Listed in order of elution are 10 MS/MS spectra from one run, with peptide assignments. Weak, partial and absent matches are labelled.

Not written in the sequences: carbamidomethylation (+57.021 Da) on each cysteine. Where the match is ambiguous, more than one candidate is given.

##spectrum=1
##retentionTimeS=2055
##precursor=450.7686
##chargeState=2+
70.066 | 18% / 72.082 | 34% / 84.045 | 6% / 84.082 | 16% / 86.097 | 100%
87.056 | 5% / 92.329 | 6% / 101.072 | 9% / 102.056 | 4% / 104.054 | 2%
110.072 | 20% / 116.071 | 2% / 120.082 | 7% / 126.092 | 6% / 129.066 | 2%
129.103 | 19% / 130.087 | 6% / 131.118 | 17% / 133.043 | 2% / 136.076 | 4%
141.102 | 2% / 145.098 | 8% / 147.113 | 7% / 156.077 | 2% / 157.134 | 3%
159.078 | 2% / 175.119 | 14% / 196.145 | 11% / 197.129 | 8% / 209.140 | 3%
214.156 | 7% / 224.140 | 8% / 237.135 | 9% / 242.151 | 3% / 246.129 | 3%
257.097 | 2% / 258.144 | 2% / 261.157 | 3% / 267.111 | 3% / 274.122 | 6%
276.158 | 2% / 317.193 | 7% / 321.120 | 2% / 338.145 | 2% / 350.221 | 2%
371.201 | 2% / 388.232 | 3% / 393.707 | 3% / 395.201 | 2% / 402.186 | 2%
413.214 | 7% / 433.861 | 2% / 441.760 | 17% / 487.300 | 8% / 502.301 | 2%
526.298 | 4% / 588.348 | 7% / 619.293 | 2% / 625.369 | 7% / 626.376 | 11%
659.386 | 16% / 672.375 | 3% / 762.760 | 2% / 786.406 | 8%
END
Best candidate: none found

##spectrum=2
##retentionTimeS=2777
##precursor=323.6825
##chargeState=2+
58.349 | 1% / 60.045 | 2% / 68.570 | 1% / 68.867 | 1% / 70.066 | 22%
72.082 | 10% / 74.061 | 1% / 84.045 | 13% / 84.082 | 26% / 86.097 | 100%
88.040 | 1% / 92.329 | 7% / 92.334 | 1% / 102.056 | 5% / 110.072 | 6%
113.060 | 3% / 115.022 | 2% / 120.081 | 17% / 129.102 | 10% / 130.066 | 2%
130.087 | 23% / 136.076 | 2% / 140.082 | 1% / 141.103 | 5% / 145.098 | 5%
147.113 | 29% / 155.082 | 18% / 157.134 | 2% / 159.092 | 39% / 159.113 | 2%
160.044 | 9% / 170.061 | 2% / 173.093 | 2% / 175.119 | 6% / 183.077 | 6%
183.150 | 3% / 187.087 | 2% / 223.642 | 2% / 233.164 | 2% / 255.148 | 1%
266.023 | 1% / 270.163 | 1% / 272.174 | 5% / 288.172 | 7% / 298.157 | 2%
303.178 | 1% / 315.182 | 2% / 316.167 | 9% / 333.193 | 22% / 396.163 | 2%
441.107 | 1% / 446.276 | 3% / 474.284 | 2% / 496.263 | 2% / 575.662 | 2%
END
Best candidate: unknown

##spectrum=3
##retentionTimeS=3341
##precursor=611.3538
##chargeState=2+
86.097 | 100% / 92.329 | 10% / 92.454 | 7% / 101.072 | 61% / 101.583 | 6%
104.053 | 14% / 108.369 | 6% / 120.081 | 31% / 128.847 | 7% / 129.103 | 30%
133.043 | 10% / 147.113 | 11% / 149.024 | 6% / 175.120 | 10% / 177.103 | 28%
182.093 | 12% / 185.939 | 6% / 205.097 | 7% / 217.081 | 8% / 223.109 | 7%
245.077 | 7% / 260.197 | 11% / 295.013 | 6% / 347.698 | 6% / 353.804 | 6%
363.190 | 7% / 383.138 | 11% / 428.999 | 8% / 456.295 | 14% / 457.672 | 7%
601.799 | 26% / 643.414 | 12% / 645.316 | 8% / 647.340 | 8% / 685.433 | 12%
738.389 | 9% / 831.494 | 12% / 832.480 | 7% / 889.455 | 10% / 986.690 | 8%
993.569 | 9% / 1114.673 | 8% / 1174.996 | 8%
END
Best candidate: no peptide assigned

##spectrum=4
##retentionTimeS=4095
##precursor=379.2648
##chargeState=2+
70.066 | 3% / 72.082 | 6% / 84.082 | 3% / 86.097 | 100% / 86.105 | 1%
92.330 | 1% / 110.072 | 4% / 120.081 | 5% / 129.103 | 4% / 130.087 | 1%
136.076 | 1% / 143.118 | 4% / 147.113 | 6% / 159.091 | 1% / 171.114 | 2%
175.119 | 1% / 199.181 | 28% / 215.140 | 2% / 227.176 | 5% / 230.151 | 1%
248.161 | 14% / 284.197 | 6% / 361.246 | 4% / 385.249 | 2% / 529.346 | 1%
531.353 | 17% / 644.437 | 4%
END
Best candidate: LLGIITK 0.90
Assignments:
147.113: y1 +K
248.161: y2 +T
361.246: y3 +I
531.353: y5 +GI
644.437: y6 +L
227.176: b2 +LL
284.197: b3 +G
129.103: y1-H2O
130.087: y1-NH3
230.151: y2-H2O
199.181: a2
143.118: int. LG-CO
171.114: int. LG
215.140: int. IT
385.249: int. GIIT
84.082: K-NH3 immonium
86.097: L/I immonium

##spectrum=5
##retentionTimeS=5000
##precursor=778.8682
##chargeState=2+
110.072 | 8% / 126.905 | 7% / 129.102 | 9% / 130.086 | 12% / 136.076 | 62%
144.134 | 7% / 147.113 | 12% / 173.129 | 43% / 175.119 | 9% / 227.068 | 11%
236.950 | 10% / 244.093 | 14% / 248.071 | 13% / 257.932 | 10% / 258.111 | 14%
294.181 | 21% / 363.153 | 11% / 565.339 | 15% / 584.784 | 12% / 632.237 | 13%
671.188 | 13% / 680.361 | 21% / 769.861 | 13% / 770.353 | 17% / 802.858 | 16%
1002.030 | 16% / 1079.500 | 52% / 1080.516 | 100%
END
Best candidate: QDYNQEVDASIFK 0.90
Assignments:
147.113: y1 +K
294.181: y2 +F
565.339: y5 +ASI
680.361: y6 +D
244.093: b2 +QD
129.102: y1-H2O
130.086: y1-NH3
227.068: b2-NH3
632.237: b5-NH3
769.861: parent-H2O++
770.353: parent-NH3++
136.076: Y immonium

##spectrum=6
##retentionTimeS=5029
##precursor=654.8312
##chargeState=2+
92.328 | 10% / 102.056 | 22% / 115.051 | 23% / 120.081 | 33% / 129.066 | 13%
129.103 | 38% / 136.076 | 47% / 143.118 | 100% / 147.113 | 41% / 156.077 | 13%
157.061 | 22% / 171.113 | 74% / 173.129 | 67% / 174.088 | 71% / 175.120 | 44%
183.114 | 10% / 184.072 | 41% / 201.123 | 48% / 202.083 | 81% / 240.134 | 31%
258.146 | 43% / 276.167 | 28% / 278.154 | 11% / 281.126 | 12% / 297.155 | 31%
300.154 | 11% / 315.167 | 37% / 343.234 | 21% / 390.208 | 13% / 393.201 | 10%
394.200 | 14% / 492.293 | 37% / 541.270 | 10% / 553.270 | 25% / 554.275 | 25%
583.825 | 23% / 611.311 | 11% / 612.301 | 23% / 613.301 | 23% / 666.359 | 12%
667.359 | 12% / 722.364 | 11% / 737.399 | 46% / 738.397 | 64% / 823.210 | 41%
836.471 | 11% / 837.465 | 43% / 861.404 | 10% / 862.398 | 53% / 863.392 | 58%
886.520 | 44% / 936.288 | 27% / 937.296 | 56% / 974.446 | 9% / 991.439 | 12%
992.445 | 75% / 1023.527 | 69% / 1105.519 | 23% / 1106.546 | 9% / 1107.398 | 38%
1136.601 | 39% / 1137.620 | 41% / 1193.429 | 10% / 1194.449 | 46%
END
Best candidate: none found

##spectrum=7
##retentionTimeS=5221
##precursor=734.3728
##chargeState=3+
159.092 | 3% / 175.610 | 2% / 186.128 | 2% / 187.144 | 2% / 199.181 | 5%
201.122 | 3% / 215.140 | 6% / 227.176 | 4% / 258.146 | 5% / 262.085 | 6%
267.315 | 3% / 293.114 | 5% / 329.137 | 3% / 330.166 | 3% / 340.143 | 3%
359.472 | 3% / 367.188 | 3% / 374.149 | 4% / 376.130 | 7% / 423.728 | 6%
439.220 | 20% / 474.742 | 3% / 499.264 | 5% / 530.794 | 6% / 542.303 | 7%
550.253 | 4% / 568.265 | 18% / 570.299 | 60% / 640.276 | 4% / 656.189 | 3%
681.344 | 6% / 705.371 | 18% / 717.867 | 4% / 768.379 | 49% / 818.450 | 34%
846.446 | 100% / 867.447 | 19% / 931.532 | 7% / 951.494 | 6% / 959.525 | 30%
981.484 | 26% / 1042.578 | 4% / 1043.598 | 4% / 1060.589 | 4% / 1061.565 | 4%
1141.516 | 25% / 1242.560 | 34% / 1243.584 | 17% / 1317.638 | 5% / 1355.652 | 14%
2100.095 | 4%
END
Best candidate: RVENAYILTCNVSLEYEK 0.98
Assignments:
439.220: y3 +YEK
568.265: y4 +E
681.344: y5 +L
768.379: y6 +S
867.447: y7 +V
981.484: y8 +N
1141.516: y9 +C
1242.560: y10 +T
1355.652: y11 +L
499.264: b4
570.299: b5 +A
367.188: b6++ +Y
846.446: b7 +I
423.728: b7++
959.525: b8 +L
1060.589: b9 +T
530.794: b9++
258.146: y2-H2O
550.253: y4-H2O
1042.578: b9-H2O
1317.638: b11-NH3
542.303: a5
818.450: a7
931.532: a8
187.144: int. LT-CO
199.181: int. IL-CO
201.122: int. SL
215.140: int. LT
227.176: int. IL
262.085: int. TC
293.114: int. EY
330.166: int. SLE
374.149: int. CNV
376.130: int. TCN

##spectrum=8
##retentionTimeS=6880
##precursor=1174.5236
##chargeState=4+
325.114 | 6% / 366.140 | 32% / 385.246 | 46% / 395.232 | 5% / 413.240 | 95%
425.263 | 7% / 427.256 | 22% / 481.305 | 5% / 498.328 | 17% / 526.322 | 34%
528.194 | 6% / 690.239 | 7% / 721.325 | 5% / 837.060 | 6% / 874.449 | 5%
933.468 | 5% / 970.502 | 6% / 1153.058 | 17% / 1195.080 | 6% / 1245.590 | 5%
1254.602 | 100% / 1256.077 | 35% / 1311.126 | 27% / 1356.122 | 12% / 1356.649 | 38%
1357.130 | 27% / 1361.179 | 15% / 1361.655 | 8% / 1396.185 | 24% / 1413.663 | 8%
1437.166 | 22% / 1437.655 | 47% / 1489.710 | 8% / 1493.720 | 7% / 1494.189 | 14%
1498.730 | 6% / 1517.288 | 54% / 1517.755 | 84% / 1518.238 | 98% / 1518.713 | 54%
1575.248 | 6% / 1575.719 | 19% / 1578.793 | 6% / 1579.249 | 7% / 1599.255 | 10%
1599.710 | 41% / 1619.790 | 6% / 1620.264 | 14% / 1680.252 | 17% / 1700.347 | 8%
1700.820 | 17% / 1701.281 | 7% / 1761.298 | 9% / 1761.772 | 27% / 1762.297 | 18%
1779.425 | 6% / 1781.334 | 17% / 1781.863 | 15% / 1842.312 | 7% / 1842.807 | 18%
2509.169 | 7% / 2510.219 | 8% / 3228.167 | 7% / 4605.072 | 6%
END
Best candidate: not identified

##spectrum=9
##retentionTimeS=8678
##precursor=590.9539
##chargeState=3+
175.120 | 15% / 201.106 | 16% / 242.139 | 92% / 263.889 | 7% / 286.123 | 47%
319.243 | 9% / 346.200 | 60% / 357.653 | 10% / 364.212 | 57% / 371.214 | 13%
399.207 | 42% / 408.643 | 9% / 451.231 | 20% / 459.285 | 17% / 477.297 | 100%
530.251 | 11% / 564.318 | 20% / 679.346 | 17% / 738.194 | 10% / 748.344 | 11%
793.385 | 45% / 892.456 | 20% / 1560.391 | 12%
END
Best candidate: not identified

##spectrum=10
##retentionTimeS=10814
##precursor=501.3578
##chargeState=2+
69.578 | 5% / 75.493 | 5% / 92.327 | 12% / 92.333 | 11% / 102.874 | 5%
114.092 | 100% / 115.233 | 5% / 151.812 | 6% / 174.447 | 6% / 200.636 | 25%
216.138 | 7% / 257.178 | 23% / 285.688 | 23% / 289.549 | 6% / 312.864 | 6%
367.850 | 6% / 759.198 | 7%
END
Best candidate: unknown

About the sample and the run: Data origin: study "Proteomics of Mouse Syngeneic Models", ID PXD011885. The specimen is from Mus musculus. Digest: trypsin. The measurements used Q Exactive as the mass spectrometer and HCD for fragmentation.